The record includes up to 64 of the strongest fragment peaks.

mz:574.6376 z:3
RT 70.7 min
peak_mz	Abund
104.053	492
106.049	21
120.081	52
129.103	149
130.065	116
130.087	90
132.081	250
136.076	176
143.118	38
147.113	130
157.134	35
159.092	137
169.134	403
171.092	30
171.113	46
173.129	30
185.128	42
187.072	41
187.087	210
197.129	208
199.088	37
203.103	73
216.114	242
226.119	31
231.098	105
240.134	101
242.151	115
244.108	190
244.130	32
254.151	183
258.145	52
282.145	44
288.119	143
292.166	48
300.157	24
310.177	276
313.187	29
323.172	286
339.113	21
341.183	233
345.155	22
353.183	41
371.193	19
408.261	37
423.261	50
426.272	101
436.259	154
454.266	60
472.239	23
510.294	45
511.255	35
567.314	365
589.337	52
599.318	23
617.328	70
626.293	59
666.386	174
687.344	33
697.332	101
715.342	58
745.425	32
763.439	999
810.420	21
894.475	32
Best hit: GWTEGLALMPVGSIYK
Posterior probability: 99%
Alternatives: none in contention
Chemical formula: C80H124N18O22S | Theoretical neutral mass: 1720.8858 Da | Mass error: +3.0 ppm | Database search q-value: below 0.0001 | Neutral mass: 1720.891 Da
Fragment assignments: 147.113: y1, 310.177: y2, 423.261: y3, 510.294: y4, 567.314: y5, 666.386: y6, 763.439: y7, 894.475: y8, 244.108: b2, 345.155: b3, 715.342: b7, 129.103: y1-H2O, 130.087: y1-NH3, 292.166: y2-H2O, 745.425: y7-H2O, 626.293: b6-H2O, 697.332: b7-H2O, 810.420: b8-H2O, 216.114: a2, 687.344: a7, 143.118: GL-CO internal, 157.134: LA-CO internal, 169.134: PV-CO internal, 171.113: GL internal, 185.128: LA internal, 187.072: EG internal, 197.129: PV internal, 203.103: TE-CO internal, 226.119: VGS-H2O internal, 231.098: TE internal, 240.134: GSI-H2O internal, 242.151: GLA internal, 244.130: VGS internal, 254.151: PVG internal, 258.145: GSI internal, 282.145: EGL-H2O internal, 288.119: TEG internal, 300.157: EGL internal, 341.183: PVGS internal, 371.193: EGLA internal, 454.266: PVGSI internal, 617.328: PVGSIY internal, 104.053: imm. M, 136.076: imm. Y, 159.092: imm. W

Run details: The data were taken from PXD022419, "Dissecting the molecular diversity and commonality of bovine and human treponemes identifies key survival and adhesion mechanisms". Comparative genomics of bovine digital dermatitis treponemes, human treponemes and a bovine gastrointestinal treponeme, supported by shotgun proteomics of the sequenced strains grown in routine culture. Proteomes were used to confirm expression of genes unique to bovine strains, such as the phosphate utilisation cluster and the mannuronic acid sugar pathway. The sample: material: cell pellet. Proteolysis was carried out with trypsin. Spectra were acquired on Q Exactive.